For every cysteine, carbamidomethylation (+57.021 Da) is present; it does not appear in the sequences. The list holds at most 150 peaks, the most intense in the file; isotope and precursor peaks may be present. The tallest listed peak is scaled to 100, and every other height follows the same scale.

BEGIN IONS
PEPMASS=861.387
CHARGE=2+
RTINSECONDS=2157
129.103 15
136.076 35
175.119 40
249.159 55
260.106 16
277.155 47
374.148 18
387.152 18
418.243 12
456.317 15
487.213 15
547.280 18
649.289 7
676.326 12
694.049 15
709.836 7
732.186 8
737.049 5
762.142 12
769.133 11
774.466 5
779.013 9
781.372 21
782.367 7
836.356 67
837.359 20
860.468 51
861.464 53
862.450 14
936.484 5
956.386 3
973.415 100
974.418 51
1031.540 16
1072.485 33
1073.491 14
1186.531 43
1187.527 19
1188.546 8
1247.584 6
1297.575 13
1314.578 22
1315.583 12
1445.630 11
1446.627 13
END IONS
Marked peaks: y1 175.119, y4 418.243, y5 547.280, y6 676.326, y7 836.356, y8 973.415, y8 2+ 487.213, y9 1072.485, y10 1186.531, y11 1314.578, y12 1445.630, b2 277.155, y8-NH3 956.386, y11-NH3 1297.575, y11-NH3 2+ 649.289, a2 249.159, MQ internal 260.106, MQN internal 374.148, immonium Y 136.076, y7 iso1 837.359, y8 iso1 974.418, y9 iso1 1073.491, y10 iso1 1187.527, y11 iso1 1315.583, y12 iso1 1446.627
Candidate: LYMQNVHCEETAAR
Conf.: 0.99
Calculated mass: 1720.7661 Da; Matched intensity: 70%; Cleavages seen: 10 of 13; Observed mass: 1720.759 Da; Order taken from the database: L1-Y2, T11-A13

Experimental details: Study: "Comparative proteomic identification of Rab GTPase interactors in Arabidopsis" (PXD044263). Species: Arabidopsis thaliana. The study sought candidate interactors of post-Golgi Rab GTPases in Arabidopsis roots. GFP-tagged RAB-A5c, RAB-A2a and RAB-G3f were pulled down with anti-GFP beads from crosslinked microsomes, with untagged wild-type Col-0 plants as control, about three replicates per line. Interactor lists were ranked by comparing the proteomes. The sample: strain: Col-0; material: roots; treatment: naphthyl acetic acid; dose: 5 µM; time: 3 days after treatment (17 days growth); medium: 0.3x Murashige and Skoog, 1% sucrose, liquid; extract: anti-GFP co-immunoprecipitation of crosslinked microsomes. Digestion enzyme: trypsin. Instrument | Q Exactive.